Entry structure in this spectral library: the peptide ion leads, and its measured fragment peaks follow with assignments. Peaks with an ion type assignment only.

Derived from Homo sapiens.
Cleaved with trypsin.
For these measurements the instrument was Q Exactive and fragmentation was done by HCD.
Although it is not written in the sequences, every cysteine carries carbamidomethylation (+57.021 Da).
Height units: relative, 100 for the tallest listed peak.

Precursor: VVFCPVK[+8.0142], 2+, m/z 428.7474
120.08 21 immonium F
133.04 7 immonium C(cam)
137.12 7 y1-H2O
155.13 21 y1
169.13 18 int. PV-CO
171.15 100 a2
197.13 12 int. PV
199.14 18 b2
254.20 5 y2
280.11 2 int. FC-CO
308.11 20 int. FC
333.24 3 y3-H2O
351.25 87 y3
357.16 7 int. CPV
405.16 3 int. FCP
407.18 4 int. VFC
493.27 4 y4-H2O
494.26 4 y4-NH3
504.23 6 int. VFCP
511.28 17 y4
658.35 62 y5
757.42 19 y6
Estimated probability: 0.99